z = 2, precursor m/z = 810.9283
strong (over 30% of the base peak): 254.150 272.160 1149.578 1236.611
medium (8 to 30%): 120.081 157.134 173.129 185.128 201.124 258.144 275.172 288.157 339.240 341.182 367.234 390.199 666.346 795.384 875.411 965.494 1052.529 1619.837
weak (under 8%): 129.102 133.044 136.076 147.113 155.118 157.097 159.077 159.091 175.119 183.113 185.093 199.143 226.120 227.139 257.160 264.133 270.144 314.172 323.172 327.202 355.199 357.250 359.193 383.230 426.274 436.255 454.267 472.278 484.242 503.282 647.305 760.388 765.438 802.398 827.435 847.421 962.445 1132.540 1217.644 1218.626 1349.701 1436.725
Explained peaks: y1 = 147.113; y2 = 275.172; y3 = 390.199; y4 = 503.282; y5 = 666.346; y6 = 795.384; y8 = 965.494; y9 = 1052.529; y10 = 1149.578; y11 = 1236.611; y12 = 1349.701; y13 = 1436.725; b2 = 185.128; b3 = 272.160; b5 = 472.278; y1-H2O = 129.102; y2-H2O = 257.160; y2-NH3 = 258.144; b3-H2O = 254.150; b4-H2O = 367.234; b5-H2O = 454.267; a2 = 157.134; SP-CO internal = 157.097; AS internal = 159.077; SI-CO internal = 173.129; SI-H2O internal = 183.113; SP internal = 185.093; SI internal = 201.124; SIS-H2O internal = 270.144; SIS internal = 288.157; PSGL internal = 355.199; ASIS internal = 359.193; PSGLE internal = 484.242; PSGLEY internal = 647.305; immonium Y = 136.076
Shortlist:
  LASISPSGLEYLDQK [99%]
Theoretical neutral mass: 1619.8407 Da
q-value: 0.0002
Organism: Nematostella vectensis
Order not shown by the fragments: L1-A2, G8-L9

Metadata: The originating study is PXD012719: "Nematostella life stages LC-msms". Organism(s): Nematostella vectensis. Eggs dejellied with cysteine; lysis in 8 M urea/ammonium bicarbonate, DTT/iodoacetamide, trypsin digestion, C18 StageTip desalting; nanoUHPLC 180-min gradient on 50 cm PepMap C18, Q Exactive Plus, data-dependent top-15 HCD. Digest: trypsin. Multiply charged fragments may be listed at their singly charged m/z, since the data were charge-deconvoluted.